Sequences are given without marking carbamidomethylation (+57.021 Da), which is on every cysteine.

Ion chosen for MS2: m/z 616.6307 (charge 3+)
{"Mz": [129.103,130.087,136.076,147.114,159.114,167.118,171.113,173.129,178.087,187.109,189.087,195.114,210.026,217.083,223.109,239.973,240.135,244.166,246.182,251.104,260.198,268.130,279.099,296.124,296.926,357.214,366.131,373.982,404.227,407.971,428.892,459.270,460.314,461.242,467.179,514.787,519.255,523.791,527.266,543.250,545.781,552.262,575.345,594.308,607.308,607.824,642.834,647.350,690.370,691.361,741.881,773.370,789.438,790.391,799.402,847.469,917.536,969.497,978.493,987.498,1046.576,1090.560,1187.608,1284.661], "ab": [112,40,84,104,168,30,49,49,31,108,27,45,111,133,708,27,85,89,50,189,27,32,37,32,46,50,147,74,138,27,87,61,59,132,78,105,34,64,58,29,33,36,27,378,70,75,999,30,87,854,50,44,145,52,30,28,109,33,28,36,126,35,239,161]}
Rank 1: SYDTPPPGGESLKDTGAR
How sure: 0.99
Formula: C78H122N22O30
Theoretical neutral mass: 1846.8697 Da
Precursor error: +0.3 ppm
Bond coverage: 10 of 17
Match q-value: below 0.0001
Neutral mass: 1846.870 Da
Order not shown by the fragments: S1-Y2, G8-E10, S11-L12, T15-R18
Peaks accounted for: 136.076 [immonium Y], 167.118 [int. PP-CO], 189.087 [int. DT-CO], 195.114 [int. PP], 217.083 [int. DT], 223.109 [a(2)], 251.104 [b(2)], 279.099 [int. YD], 357.214 [int. LKD], 366.131 [b(3)], 404.227 [y(4)], 467.179 [b(4)], 519.255 [y(5)], 545.781 [y(11)^2], 594.308 [y(12)^2], 642.834 [y(13)^2], 647.350 [y(6)], 691.361 [y(14)^2], 741.881 [y(15)^2], 790.391 [y(16)-H2O^2], 799.402 [y(16)^2], 847.469 [y(8)], 1090.560 [y(11)], 1187.608 [y(12)], 1284.661 [y(13)]
Likely interfering peptide: SVEKVDDLTVK [z=2] - 147.114 [y(1)], 187.109 [b(2)], 246.182 [y(2)], 460.314 [y(4)], 575.345 [y(5)], 690.370 [y(6)], 773.370 [b(7)], 789.438 [y(7)], 917.536 [y(8)], 987.498 [b(9)], 1046.576 [y(9)]

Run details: Proteins were subjected to digestion with trypsin. The mass spectrometer used for acquisition was Q Exactive.